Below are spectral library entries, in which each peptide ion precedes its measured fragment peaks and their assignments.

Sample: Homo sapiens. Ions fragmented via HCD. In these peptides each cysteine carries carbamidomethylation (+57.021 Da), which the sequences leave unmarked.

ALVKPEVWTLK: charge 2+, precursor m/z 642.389
(110.072, 134)|(120.081, 374)|(129.103, 9999) y1-H2O|(130.066, 1123)|(130.087, 1144) y1-NH3|(136.076, 228)
(147.113, 1734) y1|(157.134, 3957) a2|(159.092, 1012) immonium W|(175.120, 158)|(183.150, 241)|(185.129, 3711) b2
(185.166, 165)|(187.145, 287)|(199.108, 244) int(PE-CO)|(226.156, 127) int(KP)|(227.104, 1490) int(PE)|(228.172, 1532) int(VK)
(239.176, 206)|(242.187, 164) y2-H2O|(260.198, 1064) y2|(270.125, 254) int(WT-H2O)|(284.198, 376) b3|(286.156, 184) int(VW)
(288.136, 178) int(WT)|(298.177, 144)|(326.172, 2610) int(PEV)|(337.189, 105) int(KPE-H2O)|(355.199, 124) int(KPE)|(361.246, 1014) y3
(369.194, 210) int(VWT-H2O)|(383.210, 236)|(387.204, 206) int(VWT)|(427.221, 111)|(454.267, 349) int(VKPE)|(466.230, 115)
(468.263, 170)|(482.258, 106)|(484.259, 370)|(512.253, 741) int(PEVW)|(522.295, 169)|(529.315, 192) y4-H2O
(547.326, 1061) y4|(585.306, 118)|(595.290, 687)|(613.301, 709) int(PEVWT)|(638.391, 130) b6|(640.349, 280)
(646.395, 681) y5|(680.381, 117)|(698.391, 183)|(708.375, 382)|(726.386, 262) int(PEVWTL)|(737.460, 473) b7
(741.397, 259)|(775.439, 274) y6|(836.473, 131)|(854.482, 509) y7-H2O|(872.493, 3232) y7|(877.519, 132)
(923.545, 116) b8|(982.578, 104) y8-H2O|(1000.587, 635) y8|(1099.656, 195) y9
How sure: very strong

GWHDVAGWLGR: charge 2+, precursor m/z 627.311
(110.072, 9999) immonium H|(112.087, 272) immonium R-NH3|(120.081, 1034)|(129.103, 489)|(130.065, 651)|(132.081, 1395)
(136.076, 542)|(138.066, 201)|(158.093, 531) y1-NH3|(159.092, 1167) immonium W|(175.119, 1571) y1|(181.109, 773)
(185.165, 366)|(187.087, 588)|(208.120, 206)|(215.114, 393) y2-NH3|(216.113, 1483) a2|(228.135, 210) int(VAG)
(232.141, 651) y2|(233.165, 647)|(234.099, 1994)|(235.083, 338)|(244.109, 881) b2|(252.109, 341)
(253.094, 4431) int(HD)|(261.160, 284)|(315.146, 707) int(AGW)|(318.136, 329)|(318.182, 370)|(324.146, 290) int(WH)
(328.198, 696) y3-NH3|(334.152, 782)|(343.162, 399) int(DVAG)|(345.225, 515) y3|(352.162, 690) int(HDV)|(363.157, 779) b3-H2O
(381.168, 1136) b3|(386.220, 244)|(414.214, 194) int(VAGW)|(423.200, 268) int(HDVA)|(428.230, 222) y8-H2O 2+|(439.173, 205) int(WHD)
(444.293, 407)|(445.759, 235)|(461.158, 315)|(496.195, 1567) b4|(501.246, 320)|(501.315, 276)
(505.763, 305) y9 2+|(529.242, 240)|(531.304, 335) y4|(567.267, 227) a5|(588.326, 1897) y5|(595.263, 270) b5
(659.364, 3906) y6|(666.301, 283) b6|(673.364, 252)|(758.433, 4824) y7|(836.429, 499)|(856.436, 250) y8-NH3
(873.461, 6381) y8|(883.447, 195)|(992.519, 359)|(1010.520, 1081) y9
How sure: very strong